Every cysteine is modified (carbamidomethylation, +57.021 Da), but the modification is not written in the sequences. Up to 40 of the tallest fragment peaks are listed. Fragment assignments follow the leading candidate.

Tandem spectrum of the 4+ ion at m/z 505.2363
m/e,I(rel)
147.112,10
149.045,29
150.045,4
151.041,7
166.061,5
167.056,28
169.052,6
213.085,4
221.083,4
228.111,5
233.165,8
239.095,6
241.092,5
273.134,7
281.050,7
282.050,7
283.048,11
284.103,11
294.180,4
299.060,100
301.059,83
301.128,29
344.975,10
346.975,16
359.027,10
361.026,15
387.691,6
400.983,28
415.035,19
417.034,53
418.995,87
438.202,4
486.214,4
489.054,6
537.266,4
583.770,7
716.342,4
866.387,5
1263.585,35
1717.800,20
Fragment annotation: 1263.585 is y11 | 301.128 is b2 | 1717.800 is y15 | 147.112 is y1 | 583.770 is y10++ | 273.134 is a2 | 866.387 is y7 | 294.180 is y2 | 537.266 is y4
Proposed peptide: YHPDKNPGDKEAEENFK - 0.90
PTMs: none; Calculated mass: 2016.9177 Da; Precursor error: -0.8 ppm; Explained intensity: 17%; Cleavages seen: 7 of 16; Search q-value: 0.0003; From protein: Chaperone protein DnaJ (dnaJ, A0A1M5JP39); Position in protein: 37-53; Species: Flavobacterium johnsoniae; Precursor neutral mass: 2016.916 Da

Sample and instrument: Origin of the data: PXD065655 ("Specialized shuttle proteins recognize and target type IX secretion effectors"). organism=Flavobacterium johnsoniae. Cells cross-linked with DSSO, lysed in DDM, anti-GFP agarose pull-down, short SDS-PAGE stacking, in-gel trypsin digest; nanoLC C18 50 cm, Q Exactive Plus, data-dependent top-10 HCD, label-free quantification. Recorded for this sample: strain: CJ1827 (streptomycin-resistant derivative of ATCC 17061); material: cell lysate; medium: Casitone Yeast Extract (CYE); extract: anti-GFP co-immunoprecipitation after DSSO cross-linking. The peptides result from digestion with trypsin. MS used: Q Exactive Plus. Processing: isotope clusters collapsed and converted to charge 1; other peaks left as measured.